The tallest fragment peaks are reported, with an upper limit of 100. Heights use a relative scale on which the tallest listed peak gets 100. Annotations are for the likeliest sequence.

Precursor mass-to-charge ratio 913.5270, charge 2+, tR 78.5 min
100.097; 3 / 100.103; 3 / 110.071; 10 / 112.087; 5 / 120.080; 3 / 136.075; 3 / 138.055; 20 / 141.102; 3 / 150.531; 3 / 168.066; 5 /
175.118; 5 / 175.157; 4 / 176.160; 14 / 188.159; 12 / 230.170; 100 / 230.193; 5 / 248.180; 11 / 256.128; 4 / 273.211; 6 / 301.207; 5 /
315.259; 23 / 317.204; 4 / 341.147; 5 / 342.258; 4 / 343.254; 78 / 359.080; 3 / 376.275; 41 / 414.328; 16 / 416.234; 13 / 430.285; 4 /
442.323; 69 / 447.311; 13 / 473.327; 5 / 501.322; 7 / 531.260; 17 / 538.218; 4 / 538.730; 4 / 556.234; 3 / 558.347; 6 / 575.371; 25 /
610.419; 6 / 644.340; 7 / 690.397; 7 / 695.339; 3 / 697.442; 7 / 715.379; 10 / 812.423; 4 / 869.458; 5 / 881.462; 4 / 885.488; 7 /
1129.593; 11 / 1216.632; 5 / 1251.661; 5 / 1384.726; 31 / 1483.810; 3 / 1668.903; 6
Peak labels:
376.275 → y1
447.311 → y2
575.371 → y3
690.397 → y4
1129.593 → y8
1216.632 → y9
644.340 → y10++
1384.726 → y11
1483.810 → y12
343.254 → b1
442.323 → b2
610.419 → b4
697.442 → b5
1251.661 → b10
430.285 → y2-NH3
558.347 → y3-NH3
885.488 → y6-H2O
315.259 → a1
414.328 → a2
256.128 → int. PAS
341.147 → int. PEN
230.170 → intact tag
Peptide call: (tmt)-LVPASPENVDQAK(tmt)
P(correct): 0.99
Other possibilities: none found
Modified residues: a TMT 6/10/11-plex tag on the N-terminus and a TMT 6/10/11-plex tag on K13 | Calculated mass: 1825.0351 Da | Bonds covered: 9 of 12 | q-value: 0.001 | Protein: Inter-alpha-trypsin inhibitor heavy chain 4 (ITIH4, A0A8C0M760) | Taxon: Canis lupus | Observed mass: 1825.039 Da | Order not fixed by the main ion series: P6-V9

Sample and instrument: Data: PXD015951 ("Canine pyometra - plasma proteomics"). Sample from Canis lupus familiaris. Lithium-heparin plasma; BCA, reduction (DTT), alkylation (IAA), acetone precipitation, trypsin digestion; TMT sixplex labelling with pooled internal standard at 126; nanoLC C18 50 cm, 120 min gradient; Q Exactive Plus DDA Top8 positive mode, HCD. The sample: material: blood plasma. Digestion was done with trypsin. Instrument: Q Exactive Plus.